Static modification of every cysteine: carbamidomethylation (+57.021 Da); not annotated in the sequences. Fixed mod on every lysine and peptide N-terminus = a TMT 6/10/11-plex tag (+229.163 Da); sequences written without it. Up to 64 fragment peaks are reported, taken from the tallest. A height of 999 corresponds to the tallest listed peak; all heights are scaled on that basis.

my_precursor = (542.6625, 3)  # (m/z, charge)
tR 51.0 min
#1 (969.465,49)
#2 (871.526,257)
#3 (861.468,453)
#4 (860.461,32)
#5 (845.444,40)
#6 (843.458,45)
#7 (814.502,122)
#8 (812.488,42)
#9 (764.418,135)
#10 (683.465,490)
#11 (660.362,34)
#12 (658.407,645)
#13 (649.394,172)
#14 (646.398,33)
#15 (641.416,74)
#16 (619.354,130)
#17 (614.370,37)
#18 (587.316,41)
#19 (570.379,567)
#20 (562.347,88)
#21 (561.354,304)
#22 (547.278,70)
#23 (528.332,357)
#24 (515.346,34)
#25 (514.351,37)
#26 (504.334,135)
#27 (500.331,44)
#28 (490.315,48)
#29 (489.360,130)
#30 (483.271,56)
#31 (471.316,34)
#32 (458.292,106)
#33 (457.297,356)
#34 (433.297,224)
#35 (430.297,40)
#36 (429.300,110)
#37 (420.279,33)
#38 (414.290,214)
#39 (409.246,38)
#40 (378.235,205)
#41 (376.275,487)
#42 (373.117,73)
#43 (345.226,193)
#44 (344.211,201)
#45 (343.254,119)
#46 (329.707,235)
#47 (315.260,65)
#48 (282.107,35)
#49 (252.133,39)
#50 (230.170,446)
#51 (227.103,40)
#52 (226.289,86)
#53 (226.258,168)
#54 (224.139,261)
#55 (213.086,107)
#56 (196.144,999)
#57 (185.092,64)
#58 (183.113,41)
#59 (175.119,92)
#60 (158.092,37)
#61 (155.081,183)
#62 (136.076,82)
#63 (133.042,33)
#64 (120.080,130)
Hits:
* NIILMGPPGAGK - 0.99
PTMs: only the fixed ones
Formula: C68[13C]8H130N16[15N]2O18S
Mass error: -5.1 ppm
Bonds covered: 11 of 11
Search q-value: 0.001
Protein: Threonine synthase-like 1 (THNSL1, Q8IYQ7)
Precursor neutral mass: 1624.966 Da
Residues whose order the peaks leave open: none
Ions assigned: 155.081 internal-GP | 230.170 intact tag | 252.133 internal-GPP | 329.707 y5++ | 344.211 b1 | 376.275 y1 | 378.235 y6++ | 429.300 a2 | 433.297 y2 | 457.297 b2 | 504.334 y3 | 561.354 y4 | 570.379 b3 | 658.407 y5 | 683.465 b4 | 812.488 y7 | 814.502 b5 | 871.526 b6

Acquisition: Sample organism: Homo sapiens. Conditions of this sample: strain: SaOS-2; material: osteosarcoma cells; tmt mix: MST4 overexpression and empty vector control, three replicates each. The proteins were cleaved with trypsin. The spectra come from Orbitrap Fusion, and fragmentation was by HCD.